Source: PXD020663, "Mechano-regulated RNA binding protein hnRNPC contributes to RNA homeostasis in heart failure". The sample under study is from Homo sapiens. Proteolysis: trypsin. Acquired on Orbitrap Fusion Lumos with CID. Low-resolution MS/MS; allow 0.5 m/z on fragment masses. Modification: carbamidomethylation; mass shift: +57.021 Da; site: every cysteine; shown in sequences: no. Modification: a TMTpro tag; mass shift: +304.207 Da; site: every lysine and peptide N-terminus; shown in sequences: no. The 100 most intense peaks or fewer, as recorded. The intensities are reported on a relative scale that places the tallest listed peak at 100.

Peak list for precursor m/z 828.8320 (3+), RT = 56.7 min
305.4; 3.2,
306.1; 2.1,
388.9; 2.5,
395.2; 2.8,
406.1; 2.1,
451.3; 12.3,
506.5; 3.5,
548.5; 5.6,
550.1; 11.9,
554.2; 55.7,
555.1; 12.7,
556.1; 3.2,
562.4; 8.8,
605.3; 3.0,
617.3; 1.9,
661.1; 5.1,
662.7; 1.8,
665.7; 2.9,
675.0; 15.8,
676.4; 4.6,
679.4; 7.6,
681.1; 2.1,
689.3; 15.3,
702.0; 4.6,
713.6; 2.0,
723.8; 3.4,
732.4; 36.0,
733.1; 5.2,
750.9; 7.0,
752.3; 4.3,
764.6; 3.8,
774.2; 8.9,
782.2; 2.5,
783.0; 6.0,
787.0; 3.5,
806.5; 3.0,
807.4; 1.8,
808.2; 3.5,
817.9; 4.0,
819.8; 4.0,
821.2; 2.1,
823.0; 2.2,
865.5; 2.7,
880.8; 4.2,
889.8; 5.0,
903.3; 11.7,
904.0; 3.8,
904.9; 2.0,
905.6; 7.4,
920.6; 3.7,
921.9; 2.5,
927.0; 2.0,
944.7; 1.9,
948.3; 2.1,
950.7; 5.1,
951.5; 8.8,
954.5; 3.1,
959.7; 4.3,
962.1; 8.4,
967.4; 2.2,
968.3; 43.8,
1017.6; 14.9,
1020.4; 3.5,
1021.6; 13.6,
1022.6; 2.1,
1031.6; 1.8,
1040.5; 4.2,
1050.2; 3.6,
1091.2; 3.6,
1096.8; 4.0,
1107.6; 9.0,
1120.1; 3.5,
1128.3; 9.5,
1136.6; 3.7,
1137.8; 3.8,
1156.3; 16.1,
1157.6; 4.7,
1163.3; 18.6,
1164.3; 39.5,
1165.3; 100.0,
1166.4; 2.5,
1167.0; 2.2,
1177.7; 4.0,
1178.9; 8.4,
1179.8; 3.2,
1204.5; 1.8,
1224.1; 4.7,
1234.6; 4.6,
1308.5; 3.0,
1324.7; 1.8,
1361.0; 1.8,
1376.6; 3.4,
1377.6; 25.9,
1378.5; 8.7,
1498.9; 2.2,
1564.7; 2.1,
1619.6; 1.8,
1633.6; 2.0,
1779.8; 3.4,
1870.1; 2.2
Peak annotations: 451.3 [y(1)], 550.1 [y(2)], 679.4 [y(3)], 920.6 [y(5)], 1021.6 [y(6)], 1136.6 [y(7)], 1377.6 [y(10)], 689.3 [y(10)++], 905.6 [y(11)++], 962.1 [y(12)++], 406.1 [b(1)], 562.4 [b(3)], 1107.6 [b(5)], 554.2 [b(5)++], 732.4 [b(9)++], 1564.7 [b(10)], 783.0 [b(10)++], 903.3 [b(12)++], 968.3 [b(13)++], 1017.6 [b(14)++], 774.2 [b(10)-H2O++], 675.0 [b(8)++ or y(13)+++], 1022.6 [y(6) iso1], 1378.5 [y(10) iso1]
Best match: TGVLKPGSDTLQEVK
Assignment confidence: 99%
Other candidates: nothing close
Mods: only the fixed ones | Elemental formula: C92[13C]21H193N21[15N]6O33 | Precursor mass error: -1.6 ppm | Matched intensity: 44% | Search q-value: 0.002 | Source protein: Chymase (CMA1, P23946) | Position in protein: 152-166 | Residues the ladder does not order: G2-V3, P6-S8, L11-Q12